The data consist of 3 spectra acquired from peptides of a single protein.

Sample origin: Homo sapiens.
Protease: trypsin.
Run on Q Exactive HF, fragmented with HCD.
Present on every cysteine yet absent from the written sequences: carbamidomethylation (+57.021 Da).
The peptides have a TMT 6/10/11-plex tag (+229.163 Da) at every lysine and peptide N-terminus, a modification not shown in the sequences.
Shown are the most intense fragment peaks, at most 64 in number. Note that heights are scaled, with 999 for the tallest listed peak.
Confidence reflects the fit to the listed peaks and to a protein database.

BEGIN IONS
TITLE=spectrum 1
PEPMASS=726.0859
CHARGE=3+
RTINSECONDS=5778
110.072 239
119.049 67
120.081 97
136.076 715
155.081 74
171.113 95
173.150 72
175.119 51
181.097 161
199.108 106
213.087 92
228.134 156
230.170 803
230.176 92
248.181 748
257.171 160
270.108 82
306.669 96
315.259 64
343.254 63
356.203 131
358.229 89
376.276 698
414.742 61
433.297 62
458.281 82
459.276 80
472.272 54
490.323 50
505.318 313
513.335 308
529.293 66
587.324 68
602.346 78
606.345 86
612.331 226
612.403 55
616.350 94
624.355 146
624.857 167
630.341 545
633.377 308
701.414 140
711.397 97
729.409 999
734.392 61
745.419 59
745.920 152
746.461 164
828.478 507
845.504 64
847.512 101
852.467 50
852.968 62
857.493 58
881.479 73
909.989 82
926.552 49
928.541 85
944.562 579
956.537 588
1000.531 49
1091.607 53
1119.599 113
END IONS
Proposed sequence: QNGTVVQYLPTLQEK
Probability: 0.99
Fragment ions:
- 376.276: y1
- 505.318: y2
- 633.377: y3
- 746.461: y4
- 847.512: y5
- 944.562: y6
- 358.229: b1
- 472.272: b2
- 529.293: b3
- 630.341: b4
- 729.409: b5
- 828.478: b6
- 956.537: b7
- 1119.599: b8
- 616.350: y3-NH3
- 926.552: y6-H2O
- 602.346: y8-NH3++
- 612.331: b4-H2O
- 711.397: b5-H2O
- 701.414: a5
- 928.541: a7
- 1091.607: a8
- 171.113: internal PT-CO
- 181.097: internal PT-H2O
- 199.108: internal PT
- 228.134: internal VQ
- 136.076: immonium Y
- 230.170: tag ion

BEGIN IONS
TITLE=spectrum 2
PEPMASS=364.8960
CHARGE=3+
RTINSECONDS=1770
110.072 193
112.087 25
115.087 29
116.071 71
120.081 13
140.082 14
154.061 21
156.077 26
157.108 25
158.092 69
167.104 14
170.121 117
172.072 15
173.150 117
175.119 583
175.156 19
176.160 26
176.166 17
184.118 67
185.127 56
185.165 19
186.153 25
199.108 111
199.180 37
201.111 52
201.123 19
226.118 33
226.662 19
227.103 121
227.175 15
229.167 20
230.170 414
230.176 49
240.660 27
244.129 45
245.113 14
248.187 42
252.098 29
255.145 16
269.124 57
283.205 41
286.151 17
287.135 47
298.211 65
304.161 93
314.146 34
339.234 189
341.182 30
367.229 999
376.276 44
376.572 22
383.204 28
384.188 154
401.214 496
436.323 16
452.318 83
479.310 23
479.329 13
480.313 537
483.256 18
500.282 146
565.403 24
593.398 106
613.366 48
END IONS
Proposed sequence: HLLVPER
Probability: 0.99
Fragment ions:
- 175.119: y1
- 304.161: y2
- 401.214: y3
- 201.111: y3++
- 500.282: y4
- 613.366: y5
- 367.229: b1
- 184.118: b1++
- 480.313: b2
- 240.660: b2++
- 593.398: b3
- 157.108: y1-H2O
- 158.092: y1-NH3
- 286.151: y2-H2O
- 287.135: y2-NH3
- 383.204: y3-H2O
- 384.188: y3-NH3
- 483.256: y4-NH3
- 339.234: a1
- 452.318: a2
- 565.403: a3
- 199.108: internal PE-CO
- 199.180: internal LL-CO
- 227.103: internal PE
- 227.175: internal LL
- 110.072: immonium H
- 112.087: immonium R-NH3
- 230.170: tag ion

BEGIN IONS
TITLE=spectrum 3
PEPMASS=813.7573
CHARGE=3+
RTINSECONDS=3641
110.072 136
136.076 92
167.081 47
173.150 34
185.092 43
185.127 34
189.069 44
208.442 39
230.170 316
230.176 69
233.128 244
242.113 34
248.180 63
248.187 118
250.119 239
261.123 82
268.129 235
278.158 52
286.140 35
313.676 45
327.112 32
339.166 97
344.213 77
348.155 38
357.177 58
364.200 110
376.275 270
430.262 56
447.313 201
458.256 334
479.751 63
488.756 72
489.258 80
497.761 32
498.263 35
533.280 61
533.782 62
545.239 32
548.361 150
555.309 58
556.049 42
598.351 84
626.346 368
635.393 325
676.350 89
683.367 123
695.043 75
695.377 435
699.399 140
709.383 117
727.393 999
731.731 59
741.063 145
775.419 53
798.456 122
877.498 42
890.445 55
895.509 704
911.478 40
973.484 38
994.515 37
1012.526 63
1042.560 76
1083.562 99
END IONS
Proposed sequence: NNPATPSTAMGSSVPYSTAK
Probability: 0.99
Fragment ions:
- 376.275: y1
- 447.313: y2
- 548.361: y3
- 635.393: y4
- 798.456: y5
- 895.509: y6
- 344.213: b1
- 458.256: b2
- 555.309: b3
- 626.346: b4
- 727.393: b5
- 911.478: b7
- 1012.526: b8
- 1083.562: b9
- 877.498: y6-H2O
- 709.383: b5-H2O
- 994.515: b8-H2O
- 430.262: a2
- 598.351: a4
- 699.399: a5
- 167.081: internal PS-H2O
- 185.092: internal PS
- 189.069: internal MG
- 233.128: internal PY-CO
- 261.123: internal PY
- 268.129: internal TPS-H2O
- 286.140: internal TPS
- 348.155: internal PYS
- 357.177: internal ATPS
- 545.239: internal PSTAMG
- 136.076: immonium Y
- 230.170: tag ion

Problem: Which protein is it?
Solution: Nuclear pore complex protein Nup214 (NUP214, P35658).